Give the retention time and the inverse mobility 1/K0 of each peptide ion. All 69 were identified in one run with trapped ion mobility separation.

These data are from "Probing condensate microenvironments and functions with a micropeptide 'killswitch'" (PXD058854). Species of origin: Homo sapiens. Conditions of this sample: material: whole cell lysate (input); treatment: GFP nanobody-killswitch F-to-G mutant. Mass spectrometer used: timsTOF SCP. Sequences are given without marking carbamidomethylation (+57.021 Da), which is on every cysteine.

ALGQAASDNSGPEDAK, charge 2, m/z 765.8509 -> 1/K0 1.002, RT 13.8 min
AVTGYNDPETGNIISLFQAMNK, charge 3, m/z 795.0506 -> 1/K0 1.039, RT 58.0 min
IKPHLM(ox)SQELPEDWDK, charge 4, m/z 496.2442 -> 1/K0 0.844, RT 33.1 min
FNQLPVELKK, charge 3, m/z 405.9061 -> 1/K0 0.685, RT 29.1 min
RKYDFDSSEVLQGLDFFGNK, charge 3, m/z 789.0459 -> 1/K0 0.909, RT 50.5 min
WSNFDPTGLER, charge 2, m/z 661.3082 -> 1/K0 0.922, RT 36.0 min
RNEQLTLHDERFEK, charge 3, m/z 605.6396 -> 1/K0 0.881, RT 18.6 min
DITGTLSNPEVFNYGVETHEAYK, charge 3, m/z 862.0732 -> 1/K0 1.030, RT 42.3 min
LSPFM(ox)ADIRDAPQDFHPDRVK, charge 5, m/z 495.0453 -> 1/K0 0.779, RT 38.9 min
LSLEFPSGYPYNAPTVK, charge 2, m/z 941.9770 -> 1/K0 1.152, RT 45.7 min
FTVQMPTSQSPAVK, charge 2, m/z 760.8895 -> 1/K0 1.010, RT 33.8 min
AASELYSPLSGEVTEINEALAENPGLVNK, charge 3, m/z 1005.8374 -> 1/K0 1.150, RT 57.0 min
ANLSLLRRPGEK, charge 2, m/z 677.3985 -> 1/K0 1.007, RT 22.0 min
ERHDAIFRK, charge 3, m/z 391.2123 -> 1/K0 0.694, RT 11.5 min
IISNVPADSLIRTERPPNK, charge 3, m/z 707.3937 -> 1/K0 0.971, RT 30.5 min
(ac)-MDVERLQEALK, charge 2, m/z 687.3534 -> 1/K0 1.009, RT 44.3 min
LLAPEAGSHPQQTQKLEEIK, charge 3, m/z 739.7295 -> 1/K0 1.021, RT 25.0 min
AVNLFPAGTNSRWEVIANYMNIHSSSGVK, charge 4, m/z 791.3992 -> 1/K0 1.019, RT 51.0 min
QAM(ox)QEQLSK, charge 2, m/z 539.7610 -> 1/K0 0.863, RT 14.3 min
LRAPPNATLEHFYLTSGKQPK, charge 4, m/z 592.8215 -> 1/K0 0.915, RT 31.6 min
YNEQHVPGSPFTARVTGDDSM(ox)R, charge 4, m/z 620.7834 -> 1/K0 0.918, RT 29.2 min
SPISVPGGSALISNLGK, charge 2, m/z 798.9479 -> 1/K0 1.068, RT 44.5 min
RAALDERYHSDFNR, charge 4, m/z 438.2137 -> 1/K0 0.797, RT 16.2 min
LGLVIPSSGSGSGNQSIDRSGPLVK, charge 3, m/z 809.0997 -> 1/K0 0.986, RT 38.8 min
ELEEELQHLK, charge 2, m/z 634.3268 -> 1/K0 0.955, RT 28.9 min
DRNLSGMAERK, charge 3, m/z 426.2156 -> 1/K0 0.733, RT 12.4 min
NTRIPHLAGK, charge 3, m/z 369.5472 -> 1/K0 0.678, RT 15.6 min
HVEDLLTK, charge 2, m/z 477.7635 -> 1/K0 0.823, RT 20.2 min
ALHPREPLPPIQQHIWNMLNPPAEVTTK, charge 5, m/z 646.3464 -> 1/K0 0.976, RT 46.6 min
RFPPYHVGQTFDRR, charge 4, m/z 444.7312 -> 1/K0 0.785, RT 24.3 min
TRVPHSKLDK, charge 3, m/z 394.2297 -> 1/K0 0.705, RT 10.8 min
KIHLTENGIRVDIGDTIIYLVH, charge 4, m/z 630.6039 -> 1/K0 0.922, RT 51.9 min
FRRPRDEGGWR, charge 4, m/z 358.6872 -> 1/K0 0.707, RT 13.1 min
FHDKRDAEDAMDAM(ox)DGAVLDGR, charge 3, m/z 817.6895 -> 1/K0 0.929, RT 33.3 min
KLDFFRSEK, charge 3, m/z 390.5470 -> 1/K0 0.702, RT 23.8 min
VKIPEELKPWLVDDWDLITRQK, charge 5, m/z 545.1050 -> 1/K0 0.851, RT 53.9 min
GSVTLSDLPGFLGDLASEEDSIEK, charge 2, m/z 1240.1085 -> 1/K0 1.326, RT 61.9 min
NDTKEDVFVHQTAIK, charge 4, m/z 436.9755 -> 1/K0 0.788, RT 22.3 min
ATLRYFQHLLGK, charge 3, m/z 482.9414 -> 1/K0 0.769, RT 37.5 min
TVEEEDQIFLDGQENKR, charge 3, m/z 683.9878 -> 1/K0 0.937, RT 30.0 min
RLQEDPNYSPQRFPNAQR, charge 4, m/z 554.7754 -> 1/K0 0.860, RT 21.2 min
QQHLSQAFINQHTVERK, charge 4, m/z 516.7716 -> 1/K0 0.761, RT 19.5 min
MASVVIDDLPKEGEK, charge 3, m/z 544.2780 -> 1/K0 0.846, RT 32.3 min
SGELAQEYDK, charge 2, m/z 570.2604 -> 1/K0 0.869, RT 15.9 min
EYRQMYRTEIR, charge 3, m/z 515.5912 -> 1/K0 0.804, RT 17.2 min
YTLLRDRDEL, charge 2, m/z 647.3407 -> 1/K0 0.978, RT 28.8 min
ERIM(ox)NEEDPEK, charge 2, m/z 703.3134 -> 1/K0 0.945, RT 11.4 min
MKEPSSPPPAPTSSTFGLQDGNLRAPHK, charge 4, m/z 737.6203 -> 1/K0 1.001, RT 29.7 min
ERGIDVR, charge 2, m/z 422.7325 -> 1/K0 0.776, RT 16.4 min
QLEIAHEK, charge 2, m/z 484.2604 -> 1/K0 0.844, RT 14.1 min
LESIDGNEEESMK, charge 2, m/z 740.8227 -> 1/K0 1.035, RT 20.9 min
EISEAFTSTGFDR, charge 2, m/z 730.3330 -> 1/K0 0.990, RT 34.2 min
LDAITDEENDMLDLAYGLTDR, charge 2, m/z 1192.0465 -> 1/K0 1.288, RT 60.0 min
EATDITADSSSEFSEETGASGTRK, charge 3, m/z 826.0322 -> 1/K0 1.038, RT 24.8 min
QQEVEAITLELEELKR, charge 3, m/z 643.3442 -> 1/K0 0.937, RT 46.0 min
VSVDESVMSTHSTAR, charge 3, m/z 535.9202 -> 1/K0 0.833, RT 20.9 min
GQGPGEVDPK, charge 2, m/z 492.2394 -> 1/K0 0.822, RT 12.2 min
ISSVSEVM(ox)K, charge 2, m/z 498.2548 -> 1/K0 0.808, RT 22.8 min
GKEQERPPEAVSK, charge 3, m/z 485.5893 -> 1/K0 0.808, RT 11.2 min
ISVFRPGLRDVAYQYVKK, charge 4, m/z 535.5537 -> 1/K0 0.838, RT 34.2 min
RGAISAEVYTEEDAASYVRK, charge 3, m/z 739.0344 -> 1/K0 0.993, RT 29.2 min
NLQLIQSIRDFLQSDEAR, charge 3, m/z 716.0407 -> 1/K0 0.946, RT 59.6 min
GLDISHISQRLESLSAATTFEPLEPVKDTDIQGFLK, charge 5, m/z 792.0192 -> 1/K0 1.007, RT 59.8 min
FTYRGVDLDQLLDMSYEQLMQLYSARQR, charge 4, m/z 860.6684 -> 1/K0 1.057, RT 63.0 min
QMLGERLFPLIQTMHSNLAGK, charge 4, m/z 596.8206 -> 1/K0 0.899, RT 50.1 min
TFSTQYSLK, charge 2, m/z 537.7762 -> 1/K0 0.854, RT 25.7 min
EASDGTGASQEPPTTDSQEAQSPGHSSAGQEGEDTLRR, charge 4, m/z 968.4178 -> 1/K0 1.107, RT 17.5 min
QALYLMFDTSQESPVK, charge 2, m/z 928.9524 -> 1/K0 1.130, RT 46.6 min
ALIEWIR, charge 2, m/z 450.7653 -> 1/K0 0.797, RT 42.1 min